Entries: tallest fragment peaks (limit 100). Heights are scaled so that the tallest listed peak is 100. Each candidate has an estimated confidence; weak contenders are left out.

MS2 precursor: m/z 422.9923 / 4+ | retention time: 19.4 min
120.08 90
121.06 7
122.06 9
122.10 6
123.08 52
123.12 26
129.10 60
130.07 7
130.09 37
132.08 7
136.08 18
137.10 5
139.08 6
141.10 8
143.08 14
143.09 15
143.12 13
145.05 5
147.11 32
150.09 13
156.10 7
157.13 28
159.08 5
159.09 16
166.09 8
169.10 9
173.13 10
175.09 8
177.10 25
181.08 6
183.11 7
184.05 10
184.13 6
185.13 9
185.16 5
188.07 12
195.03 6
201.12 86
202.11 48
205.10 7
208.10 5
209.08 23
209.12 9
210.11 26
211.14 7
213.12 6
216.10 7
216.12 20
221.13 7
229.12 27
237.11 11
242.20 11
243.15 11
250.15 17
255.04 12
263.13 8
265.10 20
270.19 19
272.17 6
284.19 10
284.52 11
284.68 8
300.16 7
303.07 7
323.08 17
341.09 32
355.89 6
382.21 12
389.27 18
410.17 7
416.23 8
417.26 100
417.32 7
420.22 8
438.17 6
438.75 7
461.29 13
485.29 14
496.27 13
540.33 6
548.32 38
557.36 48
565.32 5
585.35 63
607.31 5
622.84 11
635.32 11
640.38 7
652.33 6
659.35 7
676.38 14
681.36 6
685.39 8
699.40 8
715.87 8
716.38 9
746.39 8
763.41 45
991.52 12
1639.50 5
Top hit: RIFPAIDISQSGTRK - confident
Molecular formula: C74H125N23O22 | Precursor mass error: +1.9 ppm | Source protein: Transcription termination factor Rho (rho, A0A0K2G8R5) | Protein positions: 358-372 | Measured neutral mass: 1687.940 Da
Identified fragments: 120.08 = F immonium, 129.10 = y1-H2O, 130.09 = y1-NH3, 147.11 = y1, 242.20 = a2, 270.19 = b2, 300.16 = int AID, 382.21 = y7²⁺, 389.27 = a3, 417.26 = b3, 438.75 = y8²⁺, 461.29 = y4, 496.27 = y9²⁺, 548.32 = y5, 557.36 = a5, 585.35 = b5, 659.35 = y6-NH3, 676.38 = y6, 746.39 = y7-NH3, 763.41 = y7, 991.52 = y9

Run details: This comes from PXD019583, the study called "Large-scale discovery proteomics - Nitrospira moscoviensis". The biological material was derived from Nitrospira moscoviensis. Sample conditions: strain: M-1; genome: NZ_CP011801.1; material: cells; medium: NOB mineral salts medium with nitrite; setting: membrane bioreactor, steady state; extract: membrane protein fraction (DDM solubilised). Enzymatic digestion was performed using trypsin. Instrument: Q Exactive.